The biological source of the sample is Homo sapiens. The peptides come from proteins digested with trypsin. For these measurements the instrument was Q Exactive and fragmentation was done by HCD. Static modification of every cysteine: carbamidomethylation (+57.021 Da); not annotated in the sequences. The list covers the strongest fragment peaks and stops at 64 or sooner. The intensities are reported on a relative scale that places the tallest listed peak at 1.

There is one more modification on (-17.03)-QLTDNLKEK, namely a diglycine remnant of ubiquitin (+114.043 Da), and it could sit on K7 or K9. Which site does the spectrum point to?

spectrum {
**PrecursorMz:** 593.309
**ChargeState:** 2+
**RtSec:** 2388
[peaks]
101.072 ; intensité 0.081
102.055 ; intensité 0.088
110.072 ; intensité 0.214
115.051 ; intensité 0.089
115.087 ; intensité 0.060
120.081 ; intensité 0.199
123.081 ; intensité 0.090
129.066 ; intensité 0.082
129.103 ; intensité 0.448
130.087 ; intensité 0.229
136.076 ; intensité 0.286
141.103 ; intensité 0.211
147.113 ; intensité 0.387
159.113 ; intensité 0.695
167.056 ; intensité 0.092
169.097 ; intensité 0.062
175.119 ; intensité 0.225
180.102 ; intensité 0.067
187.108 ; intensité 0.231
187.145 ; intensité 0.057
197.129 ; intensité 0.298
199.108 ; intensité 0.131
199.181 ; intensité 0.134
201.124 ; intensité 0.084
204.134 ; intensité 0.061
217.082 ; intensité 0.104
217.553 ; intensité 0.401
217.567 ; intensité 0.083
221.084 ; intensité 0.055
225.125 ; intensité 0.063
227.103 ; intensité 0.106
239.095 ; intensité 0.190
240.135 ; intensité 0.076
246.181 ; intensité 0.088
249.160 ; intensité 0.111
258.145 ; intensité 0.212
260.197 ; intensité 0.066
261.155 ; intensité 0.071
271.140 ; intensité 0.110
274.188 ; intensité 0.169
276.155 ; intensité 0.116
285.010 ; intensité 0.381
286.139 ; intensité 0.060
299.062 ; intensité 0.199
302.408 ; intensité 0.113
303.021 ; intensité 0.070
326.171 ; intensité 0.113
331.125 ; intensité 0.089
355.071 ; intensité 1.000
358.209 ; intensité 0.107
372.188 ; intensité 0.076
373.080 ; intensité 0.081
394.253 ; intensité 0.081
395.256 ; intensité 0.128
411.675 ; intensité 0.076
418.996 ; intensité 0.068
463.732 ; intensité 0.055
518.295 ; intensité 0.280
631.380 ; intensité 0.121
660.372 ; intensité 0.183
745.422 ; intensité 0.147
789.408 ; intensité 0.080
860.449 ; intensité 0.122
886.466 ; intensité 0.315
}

Modification at K7 explains y1+ at 147.113 and y2+ at 276.155; modification at K9 does not. Result: site K7, (-17.03)-QLTDNLK(+114.04)EK.

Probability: 99%
Marked peaks: y1-H2O+ (129.10), y1+ (147.11), a2+ (197.13), y3+ (518.30), y1-NH3+ (130.09), y2-H2O+ (258.15), y5+ (745.42), y6+ (860.45), y4+ (631.38), y2+ (276.16), b3+ (326.17), immonium E (102.06), immonium Q (101.07), b2+ (225.13)